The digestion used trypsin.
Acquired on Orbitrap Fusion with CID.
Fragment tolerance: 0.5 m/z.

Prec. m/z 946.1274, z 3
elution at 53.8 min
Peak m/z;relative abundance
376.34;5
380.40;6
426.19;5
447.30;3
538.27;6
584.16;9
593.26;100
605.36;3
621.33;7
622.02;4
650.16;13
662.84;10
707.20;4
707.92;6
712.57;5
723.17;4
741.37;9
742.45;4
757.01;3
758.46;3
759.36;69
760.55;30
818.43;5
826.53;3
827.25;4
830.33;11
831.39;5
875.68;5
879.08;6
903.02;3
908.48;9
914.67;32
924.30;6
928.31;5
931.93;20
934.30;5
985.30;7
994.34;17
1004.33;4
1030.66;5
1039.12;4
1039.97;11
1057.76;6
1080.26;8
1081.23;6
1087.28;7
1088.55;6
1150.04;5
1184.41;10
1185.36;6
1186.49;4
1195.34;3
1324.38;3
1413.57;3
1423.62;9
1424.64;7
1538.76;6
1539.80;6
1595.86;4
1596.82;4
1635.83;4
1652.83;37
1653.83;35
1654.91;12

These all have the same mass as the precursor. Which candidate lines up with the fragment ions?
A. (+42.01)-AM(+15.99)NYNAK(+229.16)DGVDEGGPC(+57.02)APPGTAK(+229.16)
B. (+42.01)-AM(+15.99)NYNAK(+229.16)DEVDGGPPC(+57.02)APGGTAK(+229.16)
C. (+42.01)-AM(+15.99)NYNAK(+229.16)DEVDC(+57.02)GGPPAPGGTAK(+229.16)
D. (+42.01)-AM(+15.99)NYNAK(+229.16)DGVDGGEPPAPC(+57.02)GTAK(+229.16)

It's B: (+42.01)-AM(+15.99)NYNAK(+229.16)DEVDGGPPC(+57.02)APGGTAK(+229.16).

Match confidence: firm, 99%
Labelled peaks: 376.34 = y1 | 447.30 = y2 | 605.36 = y4 | 759.36 = y6 | 830.33 = y7 | 1184.41 = y10 | 593.26 = y10++ | 621.33 = y11++ | 650.16 = y12++ | 1413.57 = y13 | 707.20 = y13++ | 757.01 = y14++ | 879.08 = y16++ | 1057.76 = y17++ | 1150.04 = y19++ | 908.48 = y22+++ | 538.27 = b4 | 723.17 = b6 | 1080.26 = b7 | 1324.38 = b9 | 662.84 = b9++ | 1423.62 = b10 | 1538.76 = b11 | 1652.83 = b13 | 741.37 = y6-H2O | 914.67 = b15-H2O++ | 742.45 = y6-H2O isotope | 760.55 = y6 isotope | 831.39 = y7 isotope | 1081.23 = b7 isotope | 1185.36 = y10 isotope | 1424.64 = b10 isotope | 1539.80 = b11 isotope | 1653.83 = b13 isotope